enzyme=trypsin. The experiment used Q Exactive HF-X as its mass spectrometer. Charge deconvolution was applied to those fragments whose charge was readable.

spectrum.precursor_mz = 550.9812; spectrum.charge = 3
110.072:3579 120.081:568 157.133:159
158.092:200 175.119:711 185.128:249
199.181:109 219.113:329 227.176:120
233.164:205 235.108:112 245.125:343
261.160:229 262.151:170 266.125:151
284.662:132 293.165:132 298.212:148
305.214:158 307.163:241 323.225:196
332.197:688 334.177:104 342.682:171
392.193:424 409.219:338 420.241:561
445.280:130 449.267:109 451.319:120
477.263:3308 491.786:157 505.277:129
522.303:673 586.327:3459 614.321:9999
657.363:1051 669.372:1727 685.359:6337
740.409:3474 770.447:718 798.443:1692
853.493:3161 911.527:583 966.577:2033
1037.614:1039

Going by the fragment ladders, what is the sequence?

For the precursor at m/z 550.9812 in charge state 3+, the neutral mass is 1649.922 Da.

For the y series, read from the C-terminus and start from water plus a proton (19.018):
y1 175.119: +156.101 = R
y2 262.151: +87.032 = S
y3 409.219: +147.068 = F
y4 522.303: +113.084 = L/I
y5 669.372: +147.069 = F
y6 740.409: +71.037 = A
y7 853.493: +113.084 = L/I
y8 966.577: +113.084 = L/I
y9 1037.614: +71.037 = A
Subtracting the last y ion from MH+: 613.32 = a gap (residues unknown)

From a start of one proton (1.007), the b ions read from the N-terminal end:
b1 420.241: +419.234 = tentatively D, after taking off the terminal +304.21
b2 477.263: +57.022 = G
b3 614.321: +137.058 = H
b4 685.359: +71.038 = A
b5 798.443: +113.084 = L/I
b6 911.527: +113.084 = L/I

Partial sequence: <gap 419.234>GHALLAFLFSR. Read L as L or I.

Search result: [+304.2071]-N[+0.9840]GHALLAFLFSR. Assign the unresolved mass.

419.234: [+304.2071]-N[+0.9840], 419.234 by calculation
Total: 1649.921 Da calculated, 1649.922 Da from the precursor.

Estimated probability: 0.99
Explained peaks: [(110.072, "H immonium"), (120.081, "F immonium"), (157.133, "internal-AL-CO"), (158.092, "y1-NH3+"), (175.119, "y1+"), (185.128, "internal-AL"), (199.181, "internal-LL-CO"), (219.113, "internal-AF"), (227.176, "internal-LL"), (233.164, "internal-FL-CO"), (235.108, "internal-FS"), (245.125, "y2-NH3+"), (261.160, "internal-FL"), (262.151, "y2+"), (266.125, "internal-GHA"), (298.212, "internal-ALL"), (305.214, "intact tag"), (332.197, "internal-LAF"), (334.177, "b4-H2O++"), (392.193, "y3-NH3+"), (409.219, "y3+"), (420.241, "b1+"), (445.280, "internal-LLAF"), (449.267, "a2+"), (477.263, "b2+"), (491.786, "b7++"), (505.277, "y4-NH3+"), (522.303, "y4+"), (586.327, "a3+"), (614.321, "b3+"), (657.363, "a4+"), (669.372, "y5+"), (685.359, "b4+"), (740.409, "y6+"), (770.447, "a5+"), (798.443, "b5+"), (853.493, "y7+"), (911.527, "b6+"), (966.577, "y8+"), (1037.614, "y9+")]